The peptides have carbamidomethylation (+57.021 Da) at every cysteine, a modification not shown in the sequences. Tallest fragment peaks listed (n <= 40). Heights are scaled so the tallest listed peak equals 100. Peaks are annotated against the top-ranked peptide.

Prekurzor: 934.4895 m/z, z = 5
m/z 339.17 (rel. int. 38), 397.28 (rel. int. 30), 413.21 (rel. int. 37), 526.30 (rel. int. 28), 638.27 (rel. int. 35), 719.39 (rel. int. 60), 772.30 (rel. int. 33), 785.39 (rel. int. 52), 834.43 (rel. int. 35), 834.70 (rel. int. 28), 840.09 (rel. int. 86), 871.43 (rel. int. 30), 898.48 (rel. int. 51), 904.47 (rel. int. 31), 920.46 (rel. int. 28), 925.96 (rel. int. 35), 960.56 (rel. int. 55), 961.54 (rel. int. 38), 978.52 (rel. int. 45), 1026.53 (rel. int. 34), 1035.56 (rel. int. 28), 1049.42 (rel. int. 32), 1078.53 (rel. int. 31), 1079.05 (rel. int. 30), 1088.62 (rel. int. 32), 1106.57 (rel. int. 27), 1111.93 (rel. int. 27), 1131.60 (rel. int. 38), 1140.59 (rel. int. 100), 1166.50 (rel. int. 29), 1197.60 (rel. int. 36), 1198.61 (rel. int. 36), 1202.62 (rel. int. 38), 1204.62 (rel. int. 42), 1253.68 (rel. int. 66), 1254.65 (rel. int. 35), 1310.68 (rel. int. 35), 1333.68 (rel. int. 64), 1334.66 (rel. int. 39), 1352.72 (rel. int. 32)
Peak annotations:
* 397.28 = internal ALLV
* 638.27 = b5
* 719.39 = y12++
* 904.47 = y15++
* 960.56 = y8
* 1026.53 = b17-H2O++
* 1035.56 = b17++
* 1198.61 = y29+++
* 1204.62 = b10
* 1333.68 = b11
Sequence: VFDEFKPLVEEPQNLIK(carb)QNCELFEQLGEYKFQNALLVR (0.35)
Precursor neutral mass: 4667.411 Da

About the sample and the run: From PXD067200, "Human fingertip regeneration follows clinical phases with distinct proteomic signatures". The sample was taken from Homo sapiens. Experimental condition: material: wound fluid; clinical group: fingertip amputation wound; treatment: silicone finger cap. The digesting enzyme was trypsin. Spectra were acquired on Q Exactive HF.